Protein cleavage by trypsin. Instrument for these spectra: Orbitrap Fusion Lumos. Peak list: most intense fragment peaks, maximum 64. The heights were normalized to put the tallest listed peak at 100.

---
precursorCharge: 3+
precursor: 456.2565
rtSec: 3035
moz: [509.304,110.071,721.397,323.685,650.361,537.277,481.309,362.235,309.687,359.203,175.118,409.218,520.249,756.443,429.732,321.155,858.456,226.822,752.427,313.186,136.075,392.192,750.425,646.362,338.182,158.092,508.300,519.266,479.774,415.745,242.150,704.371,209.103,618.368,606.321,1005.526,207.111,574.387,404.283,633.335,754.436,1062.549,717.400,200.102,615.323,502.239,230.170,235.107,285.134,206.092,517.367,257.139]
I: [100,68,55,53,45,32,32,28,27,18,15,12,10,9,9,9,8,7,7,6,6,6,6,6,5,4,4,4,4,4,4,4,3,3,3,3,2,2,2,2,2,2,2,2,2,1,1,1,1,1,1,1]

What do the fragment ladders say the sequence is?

The 3+ precursor ion, m/z 456.2565, has neutral mass 1365.748 Da.

y ions read from the C-terminal end; the starting point is water plus a proton (19.018):
y1 175.118: +156.100 = R
y2 338.182: +163.064 = Y
y3 409.218: +71.036 = A
y4 537.277: +128.059 = Q
y5 650.361: +113.084 = L/I
y6 721.397: +71.036 = A
y7 858.456: +137.059 = H
y8 1005.526: +147.070 = F
Taking the last y ion from MH+ leaves 361.23 = G with the terminal +304.21

Series: b; read from: N-terminus; start: a proton (1.007):
b1 362.235: +361.228 = G with the terminal +304.21
b2 509.304: +147.069 = F
b3 646.362: +137.058 = H
b4 717.400: +71.038 = A

The peptide that matches is (tmtpro)-GFHALQAYR, with a calculated mass of 1365.748 Da. The ladders do not distinguish L from I.

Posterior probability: 99%
Matched peaks: 509.304: b2, 110.071: immonium H, 721.397: y6, 323.685: b3^2, 650.361: y5, 537.277: y4, 481.309: a2, 362.235: b1, 359.203: b4^2, 175.118: y1, 409.218: y3, 520.249: y4-NH3, 429.732: y7^2, 321.155: y2-NH3, 858.456: y7, 313.186: ALQ internal, 136.075: immonium Y, 392.192: y3-NH3, 646.362: b3, 338.182: y2, 158.092: y1-NH3, 519.266: y4-H2O, 479.774: b6^2, 415.745: b5^2, 242.150: LQ internal, 704.371: y6-NH3, 209.103: HA internal, 618.368: a3, 1005.526: y8, 207.111: AY-CO internal, 633.335: y5-NH3, 717.400: b4, 200.102: QA internal, 235.107: AY internal, 285.134: FH internal, 257.139: FH-CO internal